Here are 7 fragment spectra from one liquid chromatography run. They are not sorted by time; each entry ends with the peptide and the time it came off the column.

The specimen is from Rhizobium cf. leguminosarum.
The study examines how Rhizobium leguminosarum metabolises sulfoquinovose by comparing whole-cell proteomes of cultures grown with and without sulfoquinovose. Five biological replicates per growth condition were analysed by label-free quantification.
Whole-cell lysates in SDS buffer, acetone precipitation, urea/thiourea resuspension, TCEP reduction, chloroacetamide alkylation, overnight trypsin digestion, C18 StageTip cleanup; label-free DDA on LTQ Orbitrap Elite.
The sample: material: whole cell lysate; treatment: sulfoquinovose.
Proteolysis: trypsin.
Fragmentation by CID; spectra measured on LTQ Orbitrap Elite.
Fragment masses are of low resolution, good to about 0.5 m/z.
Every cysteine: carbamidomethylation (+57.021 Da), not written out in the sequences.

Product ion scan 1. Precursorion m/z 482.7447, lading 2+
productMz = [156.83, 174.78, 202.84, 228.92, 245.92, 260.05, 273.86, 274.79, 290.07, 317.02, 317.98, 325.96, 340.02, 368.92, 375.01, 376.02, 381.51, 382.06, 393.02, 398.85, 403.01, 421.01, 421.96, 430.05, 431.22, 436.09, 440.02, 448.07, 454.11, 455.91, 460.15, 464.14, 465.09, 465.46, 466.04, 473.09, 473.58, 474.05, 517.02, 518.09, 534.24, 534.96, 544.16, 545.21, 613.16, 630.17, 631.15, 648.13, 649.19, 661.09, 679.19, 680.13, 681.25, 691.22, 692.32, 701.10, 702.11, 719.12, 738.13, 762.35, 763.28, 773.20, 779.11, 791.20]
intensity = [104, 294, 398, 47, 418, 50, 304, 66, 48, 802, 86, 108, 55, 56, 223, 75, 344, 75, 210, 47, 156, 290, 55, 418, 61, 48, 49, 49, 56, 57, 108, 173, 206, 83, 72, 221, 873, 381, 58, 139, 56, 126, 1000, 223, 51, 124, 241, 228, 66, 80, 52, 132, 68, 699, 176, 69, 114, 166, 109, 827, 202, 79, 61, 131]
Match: SDAFNLAAR
Probability correct: 99%
Peaks accounted for: 174.78 (a(2) or y(1)) | 202.84 (b(2)) | 228.92 (y(2)-NH3) | 245.92 (a(3) or y(2)) | 273.86 (b(3)) | 317.02 (y(3)) | 381.51 (y(7)++) | 393.02 (a(4)) | 403.01 (b(4)-H2O) | 421.01 (b(4)) | 421.96 (b(4) 13C) | 430.05 (y(4)) | 431.22 (y(4) 13C) | 473.58 (p-H2O++) | 517.02 (b(5)-H2O) | 518.09 (b(5)-NH3) | 534.96 (b(5)) | 544.16 (y(5)) | 545.21 (y(5) 13C) | 630.17 (b(6)-H2O) | 631.15 (b(6)-NH3) | 648.13 (b(6)) | 649.19 (b(6) 13C) | 691.22 (y(6)) | 692.32 (y(6) 13C) | 701.10 (b(7)-H2O) | 702.11 (b(7)-NH3) | 719.12 (b(7)) | 762.35 (y(7)) | 763.28 (y(7) 13C) | 773.20 (b(8)-NH3)
Recorded at 37.8 min

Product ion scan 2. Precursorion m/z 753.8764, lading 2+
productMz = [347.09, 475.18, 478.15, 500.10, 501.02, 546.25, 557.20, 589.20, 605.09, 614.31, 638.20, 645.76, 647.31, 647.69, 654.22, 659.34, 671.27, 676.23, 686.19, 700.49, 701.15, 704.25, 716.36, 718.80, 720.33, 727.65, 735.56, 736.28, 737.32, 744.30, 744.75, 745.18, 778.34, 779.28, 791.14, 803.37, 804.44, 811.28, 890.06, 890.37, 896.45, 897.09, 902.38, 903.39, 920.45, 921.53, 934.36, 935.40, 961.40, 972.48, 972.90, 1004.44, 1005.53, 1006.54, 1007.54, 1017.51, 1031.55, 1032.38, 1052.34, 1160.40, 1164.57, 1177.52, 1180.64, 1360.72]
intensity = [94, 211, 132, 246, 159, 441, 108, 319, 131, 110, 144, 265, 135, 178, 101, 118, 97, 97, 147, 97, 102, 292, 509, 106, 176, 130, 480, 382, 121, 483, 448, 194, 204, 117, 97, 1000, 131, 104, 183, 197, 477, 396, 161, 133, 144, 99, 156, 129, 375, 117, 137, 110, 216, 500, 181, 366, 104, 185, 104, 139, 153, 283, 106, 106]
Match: TDLCDVSGIAQTVK
Probability correct: 99%
Peaks accounted for: 347.09 (y(3)) | 475.18 (y(4)) | 546.25 (y(5)) | 589.20 (y(11)++) | 605.09 (b(5)) | 645.76 (y(12)++) | 659.34 (y(6)) | 676.23 (a(6)) | 686.19 (b(6)-H2O) | 704.25 (b(6)) | 716.36 (y(7)) | 744.75 (p-H2O++) | 791.14 (b(7)) | 803.37 (y(8)) | 804.44 (y(8) 13C) | 902.38 (y(9)) | 961.40 (b(9)) | 1004.44 (a(10)) | 1017.51 (y(10)) | 1032.38 (b(10)) | 1160.40 (b(11)) | 1177.52 (y(11)) | 1360.72 (b(13))
Recorded at 61.5 min

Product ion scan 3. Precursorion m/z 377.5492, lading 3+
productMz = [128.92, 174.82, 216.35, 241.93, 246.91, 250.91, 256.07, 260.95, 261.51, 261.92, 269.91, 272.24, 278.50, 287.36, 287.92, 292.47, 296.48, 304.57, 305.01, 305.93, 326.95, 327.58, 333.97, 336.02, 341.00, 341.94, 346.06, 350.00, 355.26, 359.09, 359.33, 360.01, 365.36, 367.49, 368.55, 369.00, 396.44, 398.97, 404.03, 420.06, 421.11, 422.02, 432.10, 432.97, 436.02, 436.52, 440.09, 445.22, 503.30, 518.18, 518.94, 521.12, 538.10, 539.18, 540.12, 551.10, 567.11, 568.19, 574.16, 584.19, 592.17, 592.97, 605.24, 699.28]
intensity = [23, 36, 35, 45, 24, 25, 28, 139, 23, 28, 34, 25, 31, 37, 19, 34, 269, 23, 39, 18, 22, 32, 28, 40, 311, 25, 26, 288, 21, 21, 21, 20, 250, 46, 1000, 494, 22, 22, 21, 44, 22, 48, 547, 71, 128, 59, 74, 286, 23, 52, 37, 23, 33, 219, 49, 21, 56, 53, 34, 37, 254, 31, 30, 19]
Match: KIPTVCGSLR
Probability correct: 99%
Peaks accounted for: 260.95 (b(5)-H2O++) | 296.48 (y(5)++) | 341.00 (b(6)-H2O++) | 346.06 (y(6)++) | 350.00 (b(6)++) | 432.10 (y(4)) | 432.97 (y(4) 13C) | 436.02 (y(8)-H2O++) | 440.09 (b(4)) | 445.22 (y(8)++) | 539.18 (b(5)) | 540.12 (b(5) 13C) | 592.17 (y(5)) | 592.97 (y(5) 13C) | 699.28 (b(6))
Recorded at 29.4 min

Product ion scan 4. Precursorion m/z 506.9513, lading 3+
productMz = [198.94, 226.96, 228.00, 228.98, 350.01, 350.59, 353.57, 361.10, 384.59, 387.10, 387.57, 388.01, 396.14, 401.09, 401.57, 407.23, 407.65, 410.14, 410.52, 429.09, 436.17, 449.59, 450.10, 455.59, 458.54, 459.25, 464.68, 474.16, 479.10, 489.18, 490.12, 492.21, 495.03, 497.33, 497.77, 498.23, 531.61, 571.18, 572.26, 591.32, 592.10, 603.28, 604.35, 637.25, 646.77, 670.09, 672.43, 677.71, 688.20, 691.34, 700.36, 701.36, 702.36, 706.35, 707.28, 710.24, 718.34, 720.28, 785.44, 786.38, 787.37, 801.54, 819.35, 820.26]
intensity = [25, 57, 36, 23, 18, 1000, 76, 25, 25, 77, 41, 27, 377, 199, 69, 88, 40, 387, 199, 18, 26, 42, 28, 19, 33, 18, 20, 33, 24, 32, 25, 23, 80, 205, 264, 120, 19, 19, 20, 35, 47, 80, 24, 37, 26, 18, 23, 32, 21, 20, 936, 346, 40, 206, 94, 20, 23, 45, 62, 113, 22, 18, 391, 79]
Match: VKDFTDLPEITLK
Probability correct: 99%
Peaks accounted for: 350.59 (y(6)++) | 361.10 (y(3)) | 401.09 (b(7)-H2O++) | 407.23 (y(7)++) | 410.14 (b(7)++) | 464.68 (y(8)++) | 591.32 (b(5)) | 603.28 (y(5)) | 604.35 (y(5) 13C) | 700.36 (y(6)) | 701.36 (y(6) 13C) | 706.35 (b(6)) | 707.28 (b(6) 13C) | 819.35 (b(7)) | 820.26 (b(7) 13C)
Recorded at 68.4 min

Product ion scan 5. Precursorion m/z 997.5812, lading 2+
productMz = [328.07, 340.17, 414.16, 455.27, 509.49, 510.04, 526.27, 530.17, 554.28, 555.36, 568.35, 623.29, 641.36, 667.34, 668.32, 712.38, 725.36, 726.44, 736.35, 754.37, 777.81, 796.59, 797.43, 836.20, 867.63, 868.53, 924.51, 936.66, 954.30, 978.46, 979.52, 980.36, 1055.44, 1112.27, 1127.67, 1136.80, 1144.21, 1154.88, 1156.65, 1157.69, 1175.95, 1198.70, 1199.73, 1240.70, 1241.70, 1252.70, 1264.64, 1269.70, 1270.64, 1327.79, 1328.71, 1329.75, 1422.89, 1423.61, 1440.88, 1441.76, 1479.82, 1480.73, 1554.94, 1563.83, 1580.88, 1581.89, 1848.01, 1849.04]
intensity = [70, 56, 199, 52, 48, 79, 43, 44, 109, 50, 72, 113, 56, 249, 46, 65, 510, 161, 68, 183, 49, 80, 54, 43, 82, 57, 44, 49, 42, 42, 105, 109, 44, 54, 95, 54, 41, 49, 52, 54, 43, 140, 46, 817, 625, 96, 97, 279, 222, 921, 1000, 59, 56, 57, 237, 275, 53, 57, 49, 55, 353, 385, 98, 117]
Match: VDLLLISPFEAAPLTPAVK
Probability correct: 99%
Peaks accounted for: 328.07 (b(3)) | 414.16 (y(4)) | 526.27 (a(5)) | 554.28 (b(5)) | 555.36 (b(5) 13C) | 667.34 (b(6)) | 668.32 (b(6) 13C) | 725.36 (y(7)) | 736.35 (b(7)-H2O) | 754.37 (b(7)) | 796.59 (y(8)) | 797.43 (y(8) 13C) | 867.63 (y(9)) | 868.53 (y(9) 13C) | 978.46 (y(10)-H2O) | 979.52 (y(10)-NH3) | 1127.67 (b(10)) | 1198.70 (b(11)) | 1199.73 (b(11) 13C) | 1240.70 (y(12)) | 1241.70 (y(12) 13C) | 1269.70 (b(12)) | 1270.64 (b(12) 13C) | 1327.79 (y(13)) | 1422.89 (y(14)-H2O) | 1440.88 (y(14)) | 1479.82 (b(14)) | 1480.73 (b(14) 13C) | 1580.88 (b(15)) | 1581.89 (b(15) 13C) | 1848.01 (b(18)) | 1849.04 (b(18) 13C)
Recorded at 111.8 min

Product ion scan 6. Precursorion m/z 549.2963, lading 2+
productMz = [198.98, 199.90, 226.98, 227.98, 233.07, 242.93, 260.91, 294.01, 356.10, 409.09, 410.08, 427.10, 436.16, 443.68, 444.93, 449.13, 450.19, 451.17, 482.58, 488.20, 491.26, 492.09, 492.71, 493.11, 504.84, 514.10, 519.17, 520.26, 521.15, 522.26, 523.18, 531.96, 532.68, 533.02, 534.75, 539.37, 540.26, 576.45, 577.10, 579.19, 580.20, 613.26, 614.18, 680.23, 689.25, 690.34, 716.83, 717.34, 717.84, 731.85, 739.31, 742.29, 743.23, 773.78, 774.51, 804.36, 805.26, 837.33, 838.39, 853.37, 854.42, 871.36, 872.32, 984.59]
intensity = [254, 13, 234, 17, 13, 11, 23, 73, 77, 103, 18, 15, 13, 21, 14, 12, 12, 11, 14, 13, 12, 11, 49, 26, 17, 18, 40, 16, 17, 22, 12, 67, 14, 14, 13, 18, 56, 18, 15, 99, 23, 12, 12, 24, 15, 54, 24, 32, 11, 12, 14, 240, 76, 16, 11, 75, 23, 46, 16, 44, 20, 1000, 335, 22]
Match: LIEYGIDFK
Probability correct: 99%
Peaks accounted for: 198.98 (a(2)) | 226.98 (b(2)) | 294.01 (y(2)) | 356.10 (b(3)) | 409.09 (y(3)) | 410.08 (y(3) 13C) | 492.71 (y(8)++) | 519.17 (b(4)) | 520.26 (b(4) 13C) | 522.26 (y(4)) | 540.26 (p-H2O++) | 579.19 (y(5)) | 580.20 (y(5) 13C) | 742.29 (y(6)) | 743.23 (y(6) 13C) | 804.36 (b(7)) | 805.26 (b(7) 13C) | 853.37 (y(7)-H2O) | 854.42 (y(7)-H2O 13C) | 871.36 (y(7)) | 872.32 (y(7) 13C)
Recorded at 66.3 min

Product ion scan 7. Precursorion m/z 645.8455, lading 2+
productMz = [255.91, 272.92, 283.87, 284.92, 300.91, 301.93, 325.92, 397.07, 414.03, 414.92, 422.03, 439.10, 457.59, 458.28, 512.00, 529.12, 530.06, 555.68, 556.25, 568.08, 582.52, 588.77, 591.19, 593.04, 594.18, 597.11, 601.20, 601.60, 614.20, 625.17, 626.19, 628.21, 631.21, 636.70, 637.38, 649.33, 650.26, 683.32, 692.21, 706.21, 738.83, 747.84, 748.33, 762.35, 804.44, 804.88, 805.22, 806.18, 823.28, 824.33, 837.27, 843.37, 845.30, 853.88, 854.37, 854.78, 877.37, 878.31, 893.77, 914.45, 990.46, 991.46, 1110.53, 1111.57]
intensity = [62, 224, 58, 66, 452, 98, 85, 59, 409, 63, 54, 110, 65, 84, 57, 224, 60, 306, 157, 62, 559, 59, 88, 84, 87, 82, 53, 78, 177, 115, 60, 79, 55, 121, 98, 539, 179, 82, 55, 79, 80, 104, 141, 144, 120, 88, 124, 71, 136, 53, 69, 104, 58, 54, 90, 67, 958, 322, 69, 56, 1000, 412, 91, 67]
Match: NWIDIPITYR
Probability correct: 99%
Peaks accounted for: 272.92 (a(2)) | 283.87 (b(2)-NH3) | 300.91 (b(2)) | 397.07 (b(3)-NH3) | 414.03 (b(3)) | 414.92 (b(3) 13C) | 422.03 (y(3)-NH3) | 439.10 (y(3)) | 512.00 (b(4)-NH3) | 529.12 (b(4)) | 530.06 (b(4) 13C) | 588.77 (y(9)++) | 614.20 (a(5)) | 625.17 (b(5)-NH3) | 626.19 (b(5)-NH3 13C) | 631.21 (y(5)-H2O) | 636.70 (p-H2O++) | 649.33 (y(5)) | 650.26 (y(5) 13C) | 762.35 (y(6)) | 877.37 (y(7)) | 878.31 (y(7) 13C) | 990.46 (y(8)) | 991.46 (y(8) 13C)
Recorded at 85.4 min